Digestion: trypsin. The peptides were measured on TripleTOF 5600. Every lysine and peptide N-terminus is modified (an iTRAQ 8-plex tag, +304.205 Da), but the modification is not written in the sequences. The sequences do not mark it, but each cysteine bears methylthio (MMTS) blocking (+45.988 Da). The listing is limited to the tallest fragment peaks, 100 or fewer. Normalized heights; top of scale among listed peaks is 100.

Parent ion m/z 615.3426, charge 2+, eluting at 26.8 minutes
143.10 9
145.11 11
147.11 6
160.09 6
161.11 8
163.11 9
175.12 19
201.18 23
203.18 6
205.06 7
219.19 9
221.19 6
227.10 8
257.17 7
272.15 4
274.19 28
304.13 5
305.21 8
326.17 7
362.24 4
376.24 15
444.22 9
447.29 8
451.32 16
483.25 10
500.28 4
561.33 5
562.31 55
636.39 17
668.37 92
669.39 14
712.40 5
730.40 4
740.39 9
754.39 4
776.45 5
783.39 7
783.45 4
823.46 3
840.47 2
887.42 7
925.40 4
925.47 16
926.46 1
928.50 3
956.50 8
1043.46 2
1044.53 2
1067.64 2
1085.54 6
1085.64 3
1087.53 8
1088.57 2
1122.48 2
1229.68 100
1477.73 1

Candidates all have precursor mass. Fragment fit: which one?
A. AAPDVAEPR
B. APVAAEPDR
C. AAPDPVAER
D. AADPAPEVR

D fits best. Per candidate, the matched b and y ions number 3 for A, 1 for B, 3 for C and 9 for D.

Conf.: 99%
Peak assignments: 175.12 -> y1 | 274.19 -> y2 | 305.21 -> intact tag | 326.17 -> PEV internal | 447.29 -> b2 | 483.25 -> y4-17 | 500.28 -> y4 | 562.31 -> b3 | 668.37 -> y6 | 712.40 -> b5-18 | 730.40 -> b5 | 783.39 -> y7 | 928.50 -> a7 | 956.50 -> b7 | 1229.68 -> precursor